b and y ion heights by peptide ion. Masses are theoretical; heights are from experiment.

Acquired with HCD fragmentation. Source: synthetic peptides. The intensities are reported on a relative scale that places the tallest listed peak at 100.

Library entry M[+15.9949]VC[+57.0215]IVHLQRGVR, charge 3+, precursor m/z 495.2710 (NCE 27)
619.351 100% "y10(2+)"
539.336 18% "y9(2+)"
482.794 13% "y8(2+)"
668.885 13% "y11(2+)"
247.111 8% "b2"
433.259 6% "y7(2+)"
175.119 4% "y1"
407.142 3% "b3"
364.730 2% "y6(2+)"
331.209 1% "y3"
244.159 1% "y4(2+)"

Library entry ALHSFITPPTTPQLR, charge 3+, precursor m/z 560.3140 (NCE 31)
455.261 100% "y8(2+)"
812.462 69% "y7"
513.314 36% "y4"
406.735 25% "y7(2+)"
715.410 23% "y6"
669.372 20% "b6"
770.420 20% "b7"
909.515 18% "y8"
556.288 17% "b5"
322.187 15% "b3"
614.362 14% "y5"
409.219 12% "b4"
257.161 8% "y4(2+)"
385.713 5% "b7(2+)"
434.240 4% "b8(2+)"
175.119 4% "y1"
679.377 3% "y12(2+)"
416.262 2% "y3"
307.685 2% "y5(2+)"
185.128 1% "b2"
288.203 1% "y2"
482.766 1% "b9(2+)"
1010.563 1% "y9"
505.785 1% "y9(2+)"
867.472 1% "b8"

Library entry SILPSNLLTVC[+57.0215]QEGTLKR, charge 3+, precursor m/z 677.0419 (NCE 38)
201.123 100% "b2"
1191.615 85% "y10"
991.499 78% "y8"
574.367 46% "y5"
1304.699 43% "y11"
1090.567 40% "y9"
175.119 36% "y1"
831.468 28% "y7"
703.410 28% "y6"
496.253 14% "y8(2+)"
652.853 10% "y11(2+)"
303.214 9% "y2"
1417.783 8% "y12"
858.459 8% "y15(2+)"
416.298 8% "y3"
596.311 6% "y10(2+)"
314.207 6% "b3"
766.417 6% "y13(2+)"
809.933 3% "y14(2+)"
517.346 3% "y4"
709.395 3% "y12(2+)"
1618.858 2% "y14"
545.787 2% "y9(2+)"

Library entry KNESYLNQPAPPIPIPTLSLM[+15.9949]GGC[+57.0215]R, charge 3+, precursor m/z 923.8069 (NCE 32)
1107.529 100% "y10"
812.931 100% "y15(2+)"
1145.559 86% "b10"
554.268 77% "y10(2+)"
1317.665 75% "y12"
977.469 34% "b8"
796.344 30% "y7"
735.367 22% "b6"
596.228 21% "y5"
909.428 20% "y8"
1452.748 20% "b13"
1010.476 17% "y9"
449.193 16% "y4"
849.410 15% "b7"
489.238 15% "b8(2+)"
175.119 14% "y1"
622.283 14% "b5"
1220.613 11% "y11"
670.336 10% "b12(2+)"

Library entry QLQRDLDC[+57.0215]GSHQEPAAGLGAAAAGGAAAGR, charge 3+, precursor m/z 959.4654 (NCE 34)
1309.697 100% "y17"
784.350 72% "b13(2+)"
900.465 56% "y12"
1070.570 49% "y14"
719.828 42% "b12(2+)"
869.448 42% "b7"
655.799 25% "b11(2+)"
1173.532 24% "b10"
1141.607 23% "y15"
701.369 23% "y9"
1438.740 21% "y18"
772.406 21% "y10"
630.332 19% "y8"
868.394 16% "b15(2+)"
932.424 16% "b17(2+)"
843.443 14% "y11"
559.295 13% "y7"
852.432 12% "y20(2+)"
1013.549 12% "y13"
1212.644 12% "y16"
655.352 11% "y17(2+)"
1086.500 9% "b9"
903.913 9% "b16(2+)"
1566.798 9% "y19"
641.337 8% "b5"
175.119 7% "y1"
832.876 7% "b14(2+)"
1004.474 6% "y23(2+)"
1017.477 5% "b19(2+)"
502.273 5% "y6"
1029.478 4% "b8"
754.421 3% "b6"

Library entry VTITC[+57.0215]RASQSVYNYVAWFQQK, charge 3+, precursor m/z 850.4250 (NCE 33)
807.415 100% "y6"
550.298 69% "y4"
736.378 69% "y5"
906.483 66% "y7"
1203.615 66% "b11"
1104.547 62% "b10"
822.396 41% "b14(2+)"
1069.547 35% "y8"
1183.589 33% "y9"
889.456 33% "b8"
201.123 33% "b2"
1346.653 25% "y10"
147.113 25% "y1"
1118.534 23% "y18(2+)"
403.230 23% "y3"
1017.515 22% "b9"
275.171 22% "y2"
1175.076 22% "y19(2+)"
1480.721 21% "b13"
1366.678 20% "b12"
552.777 18% "b10(2+)"
731.387 15% "b6"

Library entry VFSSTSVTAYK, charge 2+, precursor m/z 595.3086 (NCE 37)
943.473 100% "y9"
482.261 74% "y4"
247.144 58% "b2"
310.176 44% "y2"
381.213 41% "y3"
856.441 32% "y8"
668.361 29% "y6"
147.113 23% "y1"
769.409 22% "y7"
1090.542 18% "y10"
581.329 16% "y5"
334.176 7% "b3"
522.256 2% "b5"
609.288 1% "b6"

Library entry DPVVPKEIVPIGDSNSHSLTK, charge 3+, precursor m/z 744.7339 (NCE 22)
628.318 100% "y12(2+)"
911.489 80% "y17(2+)"
977.567 47% "b9"
312.155 39% "b3"
411.224 29% "b4"
1255.628 27% "y12"
1045.491 26% "y10"
988.469 17% "y9"
537.813 15% "b10(2+)"
961.023 13% "y18(2+)"
1043.544 11% "b20(2+)"
878.498 10% "b8"
489.287 9% "b9(2+)"
523.249 8% "y10(2+)"
147.113 7% "y1"
1158.575 6% "y11"
993.021 6% "b19(2+)"
213.087 6% "b2"
1010.557 6% "y19(2+)"
494.738 5% "y9(2+)"
677.852 5% "y13(2+)"
594.355 5% "b11(2+)"
437.225 5% "y8(2+)"
873.442 5% "y8"
448.277 4% "y4"
439.753 4% "b8(2+)"
248.160 4% "y2"